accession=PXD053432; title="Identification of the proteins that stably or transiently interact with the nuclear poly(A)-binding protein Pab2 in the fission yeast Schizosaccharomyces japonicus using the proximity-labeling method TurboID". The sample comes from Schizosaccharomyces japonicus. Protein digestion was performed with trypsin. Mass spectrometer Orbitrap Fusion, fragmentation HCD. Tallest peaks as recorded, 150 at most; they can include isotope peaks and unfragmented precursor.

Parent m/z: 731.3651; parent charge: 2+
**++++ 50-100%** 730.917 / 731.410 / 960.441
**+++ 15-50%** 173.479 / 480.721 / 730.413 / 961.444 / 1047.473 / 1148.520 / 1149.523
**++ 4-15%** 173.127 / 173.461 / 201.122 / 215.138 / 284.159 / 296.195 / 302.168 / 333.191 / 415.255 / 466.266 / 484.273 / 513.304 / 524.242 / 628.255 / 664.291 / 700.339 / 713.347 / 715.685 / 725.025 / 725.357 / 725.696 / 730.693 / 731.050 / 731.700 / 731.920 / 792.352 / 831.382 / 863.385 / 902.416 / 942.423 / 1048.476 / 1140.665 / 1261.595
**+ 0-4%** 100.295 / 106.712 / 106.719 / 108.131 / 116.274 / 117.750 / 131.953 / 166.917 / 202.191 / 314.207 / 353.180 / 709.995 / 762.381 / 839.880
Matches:
1. LSITSPAQSDEWK	99%
Modified residues: none
Formula: C64H100N16O23
Calculated monoisotopic mass: 1460.7147 Da
Mass error: +0.6 ppm
Bond coverage: 8 of 12
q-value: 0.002
Taxon: Schizosaccharomyces japonicus
Observed mass: 1460.716 Da
Residues whose order the peaks leave open: L1-S2, S9-E11, W12-K13
Assigned peaks: 333.191 [y2] | 664.291 [y5] | 792.352 [y6] | 863.385 [y7] | 960.441 [y8] | 480.721 [y8++] | 1047.473 [y9] | 524.242 [y9++] | 1148.520 [y10] | 1261.595 [y11] | 201.122 [b2] | 314.207 [b3] | 415.255 [b4] | 942.423 [y8-H2O] | 296.195 [b3-H2O] | 484.273 [b5-H2O] | 173.127 [a2] | 215.138 [internal IT] | 628.255 [internal PAQSDE] | 961.444 [y8 isotope] | 1048.476 [y9 isotope] | 1149.523 [y10 isotope]